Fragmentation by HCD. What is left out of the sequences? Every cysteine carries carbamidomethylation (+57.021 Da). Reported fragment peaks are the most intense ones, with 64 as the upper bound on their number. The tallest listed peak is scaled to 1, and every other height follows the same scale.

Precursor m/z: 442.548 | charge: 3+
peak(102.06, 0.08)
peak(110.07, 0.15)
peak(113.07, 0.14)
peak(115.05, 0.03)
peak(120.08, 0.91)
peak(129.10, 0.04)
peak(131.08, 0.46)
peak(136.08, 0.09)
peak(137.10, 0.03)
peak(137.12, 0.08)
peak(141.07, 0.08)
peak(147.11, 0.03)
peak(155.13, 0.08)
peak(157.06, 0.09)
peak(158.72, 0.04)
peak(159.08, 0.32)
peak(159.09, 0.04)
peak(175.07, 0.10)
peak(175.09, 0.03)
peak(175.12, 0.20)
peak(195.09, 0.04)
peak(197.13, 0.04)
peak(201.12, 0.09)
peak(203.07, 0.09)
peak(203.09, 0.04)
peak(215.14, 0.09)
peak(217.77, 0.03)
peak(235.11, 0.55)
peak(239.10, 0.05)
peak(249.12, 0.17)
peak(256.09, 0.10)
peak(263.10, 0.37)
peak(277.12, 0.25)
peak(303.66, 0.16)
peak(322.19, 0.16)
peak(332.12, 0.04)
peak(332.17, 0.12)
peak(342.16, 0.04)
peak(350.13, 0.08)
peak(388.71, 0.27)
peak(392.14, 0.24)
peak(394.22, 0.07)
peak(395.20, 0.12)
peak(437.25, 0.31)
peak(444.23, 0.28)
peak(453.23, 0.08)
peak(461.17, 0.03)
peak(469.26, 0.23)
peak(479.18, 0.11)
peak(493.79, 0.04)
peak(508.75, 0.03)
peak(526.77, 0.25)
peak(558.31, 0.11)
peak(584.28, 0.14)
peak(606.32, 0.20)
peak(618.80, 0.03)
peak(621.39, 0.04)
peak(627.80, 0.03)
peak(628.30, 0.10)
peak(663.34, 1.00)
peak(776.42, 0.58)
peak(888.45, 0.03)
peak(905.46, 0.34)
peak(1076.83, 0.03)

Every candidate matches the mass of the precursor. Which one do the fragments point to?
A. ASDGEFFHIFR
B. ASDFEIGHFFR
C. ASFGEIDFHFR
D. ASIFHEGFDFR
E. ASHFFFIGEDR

Chosen: B (ASDFEIGHFFR). Count of matched b and y ions: 6 for A, 15 for B, 7 for C, 5 for D and 4 for E.

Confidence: 99%
Ion assignments:
| m/z | ion |
|---|---|
| 102.06 | E immonium |
| 110.07 | H immonium |
| 120.08 | F immonium |
| 131.08 | a2 |
| 141.07 | b2-H2O |
| 159.08 | b2 |
| 175.07 | SD-CO internal |
| 175.12 | y1 |
| 195.09 | GH internal |
| 203.07 | SD internal |
| 235.11 | DF-CO internal |
| 249.12 | FE-CO internal |
| 256.09 | b3-H2O |
| 263.10 | DF internal |
| 277.12 | FE internal |
| 303.66 | y4^2+ |
| 322.19 | y2 |
| 332.12 | SDF-H2O internal |
| 332.17 | y5^2+ |
| 342.16 | GHF internal |
| 350.13 | SDF internal |
| 388.71 | y6^2+ |
| 392.14 | DFE internal |
| 444.23 | y7-H2O^2+ |
| 453.23 | y7^2+ |
| 469.26 | y3 |
| 479.18 | SDFE internal |
| 526.77 | y8^2+ |
| 584.28 | y9^2+ |
| 606.32 | y4 |
| 618.80 | y10-H2O^2+ |
| 627.80 | y10^2+ |
| 663.34 | y5 |
| 776.42 | y6 |
| 905.46 | y7 |